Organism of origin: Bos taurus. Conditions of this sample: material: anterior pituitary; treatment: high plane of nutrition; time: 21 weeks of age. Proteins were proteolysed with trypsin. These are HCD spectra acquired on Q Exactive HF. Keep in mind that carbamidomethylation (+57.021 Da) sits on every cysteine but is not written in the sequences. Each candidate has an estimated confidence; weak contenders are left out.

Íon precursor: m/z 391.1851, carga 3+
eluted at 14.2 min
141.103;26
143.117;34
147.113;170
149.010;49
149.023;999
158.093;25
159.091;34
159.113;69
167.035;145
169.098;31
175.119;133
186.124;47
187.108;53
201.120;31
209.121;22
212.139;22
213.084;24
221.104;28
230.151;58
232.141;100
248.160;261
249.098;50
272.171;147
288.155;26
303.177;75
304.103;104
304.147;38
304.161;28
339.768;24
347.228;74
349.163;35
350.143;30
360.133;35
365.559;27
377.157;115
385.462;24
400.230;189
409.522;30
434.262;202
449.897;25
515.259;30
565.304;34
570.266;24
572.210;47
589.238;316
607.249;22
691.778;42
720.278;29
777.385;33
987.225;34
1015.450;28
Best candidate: EQHPDMSVTK
Reliability: 99%
Precursor error: -0.4 ppm | Intensity explained: 32% | Cleavages seen: 6 of 9 | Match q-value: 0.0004 | Measured neutral mass: 1170.533 Da | Residues the ladder does not order: E1-H3, P4-D5
Annotation: 589.238 [b5-H2O] | 248.160 [y2] | 434.262 [y4] | 147.113 [y1] | 377.157 [b3-H2O] | 347.228 [y3] | 230.151 [y2-H2O] | 565.304 [y5] | 777.385 [y7] | 720.278 [b6-H2O] | 288.155 [int(SVT)] | 209.121 [y4-NH3++] | 607.249 [b5]